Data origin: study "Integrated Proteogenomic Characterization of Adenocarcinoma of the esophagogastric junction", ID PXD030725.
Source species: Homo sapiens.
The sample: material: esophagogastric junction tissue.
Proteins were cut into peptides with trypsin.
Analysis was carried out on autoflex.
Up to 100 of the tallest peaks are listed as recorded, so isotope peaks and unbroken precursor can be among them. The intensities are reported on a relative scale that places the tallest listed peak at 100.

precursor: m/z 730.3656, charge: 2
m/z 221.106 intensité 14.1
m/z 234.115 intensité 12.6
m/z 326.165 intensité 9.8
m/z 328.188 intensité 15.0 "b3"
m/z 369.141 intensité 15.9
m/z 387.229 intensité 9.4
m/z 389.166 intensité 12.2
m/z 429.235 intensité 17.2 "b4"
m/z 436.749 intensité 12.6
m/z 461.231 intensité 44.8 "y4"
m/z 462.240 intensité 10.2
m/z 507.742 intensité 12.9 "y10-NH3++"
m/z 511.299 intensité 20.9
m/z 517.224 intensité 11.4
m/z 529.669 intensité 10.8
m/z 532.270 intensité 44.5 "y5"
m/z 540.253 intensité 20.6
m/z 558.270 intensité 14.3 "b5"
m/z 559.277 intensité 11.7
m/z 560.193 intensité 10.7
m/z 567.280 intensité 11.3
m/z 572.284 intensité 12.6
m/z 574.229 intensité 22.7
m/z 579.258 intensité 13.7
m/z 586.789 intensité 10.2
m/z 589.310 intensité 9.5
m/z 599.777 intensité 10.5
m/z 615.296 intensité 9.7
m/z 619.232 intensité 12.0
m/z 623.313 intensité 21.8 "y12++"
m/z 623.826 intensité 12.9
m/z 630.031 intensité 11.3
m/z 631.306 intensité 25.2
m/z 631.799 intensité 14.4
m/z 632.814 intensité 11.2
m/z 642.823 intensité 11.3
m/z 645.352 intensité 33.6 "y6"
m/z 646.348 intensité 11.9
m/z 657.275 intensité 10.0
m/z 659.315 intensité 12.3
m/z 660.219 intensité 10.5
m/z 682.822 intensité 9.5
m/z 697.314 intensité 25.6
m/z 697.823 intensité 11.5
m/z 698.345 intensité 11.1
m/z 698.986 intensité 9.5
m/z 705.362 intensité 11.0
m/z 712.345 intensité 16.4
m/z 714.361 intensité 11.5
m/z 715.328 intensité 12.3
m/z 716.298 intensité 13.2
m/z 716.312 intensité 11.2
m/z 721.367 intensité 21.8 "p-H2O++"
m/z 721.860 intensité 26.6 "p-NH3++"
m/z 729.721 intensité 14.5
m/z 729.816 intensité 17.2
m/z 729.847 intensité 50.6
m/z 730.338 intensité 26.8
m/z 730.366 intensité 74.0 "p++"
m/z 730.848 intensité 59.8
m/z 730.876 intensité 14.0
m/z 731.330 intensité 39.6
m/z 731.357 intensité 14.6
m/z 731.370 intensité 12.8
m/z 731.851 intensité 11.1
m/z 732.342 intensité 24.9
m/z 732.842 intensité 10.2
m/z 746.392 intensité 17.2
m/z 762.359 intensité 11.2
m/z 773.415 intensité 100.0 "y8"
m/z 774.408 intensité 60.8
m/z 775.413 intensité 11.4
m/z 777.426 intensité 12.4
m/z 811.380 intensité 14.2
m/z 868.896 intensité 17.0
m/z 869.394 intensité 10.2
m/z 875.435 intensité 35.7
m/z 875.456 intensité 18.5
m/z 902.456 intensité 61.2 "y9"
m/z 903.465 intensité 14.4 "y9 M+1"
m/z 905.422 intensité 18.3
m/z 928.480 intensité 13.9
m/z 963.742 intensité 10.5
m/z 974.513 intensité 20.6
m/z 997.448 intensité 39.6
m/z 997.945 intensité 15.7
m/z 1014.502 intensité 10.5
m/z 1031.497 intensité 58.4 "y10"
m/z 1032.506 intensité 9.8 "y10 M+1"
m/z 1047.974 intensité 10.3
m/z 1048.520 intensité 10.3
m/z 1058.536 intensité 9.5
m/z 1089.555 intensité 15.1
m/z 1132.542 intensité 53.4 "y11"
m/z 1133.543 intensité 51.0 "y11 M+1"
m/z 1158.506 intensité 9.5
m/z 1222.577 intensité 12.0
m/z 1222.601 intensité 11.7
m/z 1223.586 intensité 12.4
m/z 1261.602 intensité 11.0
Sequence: VDLTEEGALAGQEK (99%)
Modified residues: none
Elemental formula: C61H102N16O25
Bond coverage: 8 of 13
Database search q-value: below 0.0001
Species: Homo sapiens
Residues the ladder does not order: V1-D2, G7-A8, G11-K14